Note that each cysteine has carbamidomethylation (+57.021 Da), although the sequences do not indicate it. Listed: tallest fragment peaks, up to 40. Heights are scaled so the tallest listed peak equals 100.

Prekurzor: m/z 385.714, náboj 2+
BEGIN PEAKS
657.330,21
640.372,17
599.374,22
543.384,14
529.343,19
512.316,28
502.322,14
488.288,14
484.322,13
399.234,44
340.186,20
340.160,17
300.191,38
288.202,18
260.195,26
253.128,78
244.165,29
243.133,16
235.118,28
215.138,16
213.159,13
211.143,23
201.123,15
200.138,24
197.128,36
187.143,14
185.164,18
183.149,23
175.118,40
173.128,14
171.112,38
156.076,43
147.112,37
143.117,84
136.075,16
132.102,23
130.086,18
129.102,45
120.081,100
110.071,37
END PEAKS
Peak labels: y1 at 156.076 | y2 at 253.128 | y3 at 340.160 | y6 at 657.330 | b2 at 171.112 | y2-H2O at 235.118 | a2 at 143.117 | H immonium at 110.071 | F immonium at 120.081
Peptide candidates: {"LGFLSPH": 0.95}
Elemental formula: C37H55N9O9; Calculated monoisotopic mass: 769.4123 Da; Share of listed intensity explained: 39%; Bond coverage: 5 of 6; Source protein: X-ray repair cross-complementing protein 5 (LOC116290096, A0A6P8H938); Location: 408-414; Cleavage: one end was not made by the enzyme; Residues the ladder does not order: F3-L4

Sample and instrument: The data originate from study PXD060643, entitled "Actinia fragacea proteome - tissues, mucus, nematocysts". The sample was sourced from Actinia fragacea. The sample: extract: SDT buffer protein extract, trypsin digest. The sample was digested using trypsin. Mass spectrometer: Q Exactive HF.